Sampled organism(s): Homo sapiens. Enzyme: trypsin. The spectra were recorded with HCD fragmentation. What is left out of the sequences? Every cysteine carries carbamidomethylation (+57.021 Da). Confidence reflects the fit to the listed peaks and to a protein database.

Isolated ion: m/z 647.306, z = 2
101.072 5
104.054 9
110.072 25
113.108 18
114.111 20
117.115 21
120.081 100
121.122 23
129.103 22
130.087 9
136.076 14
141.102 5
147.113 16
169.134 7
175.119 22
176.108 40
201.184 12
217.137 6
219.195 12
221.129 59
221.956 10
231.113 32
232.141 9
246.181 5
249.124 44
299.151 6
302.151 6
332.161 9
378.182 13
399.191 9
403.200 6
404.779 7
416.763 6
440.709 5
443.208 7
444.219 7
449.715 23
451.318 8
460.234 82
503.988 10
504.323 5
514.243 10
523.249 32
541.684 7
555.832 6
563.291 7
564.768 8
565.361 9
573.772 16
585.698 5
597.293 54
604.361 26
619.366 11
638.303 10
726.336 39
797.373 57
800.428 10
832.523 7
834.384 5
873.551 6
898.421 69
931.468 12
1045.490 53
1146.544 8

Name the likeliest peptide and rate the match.
* FTFTAEHPGMR (confidence 99%)

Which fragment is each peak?
104.054 [imm. M], 110.072 [imm. H], 120.081 [imm. F], 175.119 [y1], 221.129 [a2], 231.113 [b2-H2O], 249.124 [b2], 299.151 [y5++], 378.182 [b3-H2O], 399.191 [y7++], 440.709 [y8-H2O++], 443.208 [y4-NH3], 449.715 [y8++], 460.234 [y4], 514.243 [y9-H2O++], 523.249 [y9++], 564.768 [y10-H2O++], 573.772 [y10++], 597.293 [y5], 638.303 [precursor-H2O++], 726.336 [y6], 797.373 [y7], 834.384 [b7], 898.421 [y8], 1045.490 [y9], 1146.544 [y10]

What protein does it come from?
Pleckstrin homology domain-containing family A member 4 (PLEKHA4, Q9H4M7), residues 119 to 129.

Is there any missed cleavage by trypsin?
None present.

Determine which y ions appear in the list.
y1, y4, y5, y6, y7, y8, y9 and y10.